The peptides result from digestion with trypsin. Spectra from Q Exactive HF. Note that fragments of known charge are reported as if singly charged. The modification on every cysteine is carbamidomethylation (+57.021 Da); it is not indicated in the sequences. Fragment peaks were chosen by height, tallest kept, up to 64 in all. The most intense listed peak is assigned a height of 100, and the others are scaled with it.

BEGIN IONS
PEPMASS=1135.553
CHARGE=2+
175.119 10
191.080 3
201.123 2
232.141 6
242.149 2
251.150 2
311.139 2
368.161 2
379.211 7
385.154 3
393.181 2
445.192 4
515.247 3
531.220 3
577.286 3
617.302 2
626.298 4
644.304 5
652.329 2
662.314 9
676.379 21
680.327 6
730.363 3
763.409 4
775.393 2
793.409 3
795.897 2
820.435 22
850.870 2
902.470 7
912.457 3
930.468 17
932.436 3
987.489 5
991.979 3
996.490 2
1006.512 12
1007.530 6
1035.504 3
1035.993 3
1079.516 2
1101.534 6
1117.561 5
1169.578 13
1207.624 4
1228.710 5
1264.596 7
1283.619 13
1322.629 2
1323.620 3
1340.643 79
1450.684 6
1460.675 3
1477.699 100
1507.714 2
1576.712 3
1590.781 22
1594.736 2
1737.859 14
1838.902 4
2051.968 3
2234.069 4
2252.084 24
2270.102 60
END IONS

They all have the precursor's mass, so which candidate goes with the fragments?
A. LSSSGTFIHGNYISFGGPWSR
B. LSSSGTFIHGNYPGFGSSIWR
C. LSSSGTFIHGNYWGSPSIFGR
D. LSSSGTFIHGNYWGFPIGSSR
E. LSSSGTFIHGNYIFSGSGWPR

LSSSGTFIHGNYWGSPSIFGR, listed as C.

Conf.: very high
Marked peaks:
mz,ion
175.119,y1
201.123,b2
232.141,y2
251.150,int(IH)
379.211,y3
393.181,int(SGTF)
515.247,b6-H2O
652.329,a7
662.314,b7-H2O
676.379,y6
680.327,b7
763.409,y7
775.393,b8-H2O
793.409,b8
795.897,y14++
820.435,y8
902.470,a9
912.457,b9-H2O
930.468,b9
987.489,b10
991.979,y18++
1006.512,y9
1035.504,y19++
1101.534,b11
1169.578,y10
1264.596,b12
1283.619,y11
1322.629,y12-H2O
1323.620,y12-NH3
1340.643,y12
1450.684,b13
1460.675,y13-NH3
1477.699,y13
1507.714,b14
1576.712,b15-H2O
1590.781,y14
1594.736,b15
1737.859,y15
1838.902,y16
2051.968,y19-H2O
2270.102,precursor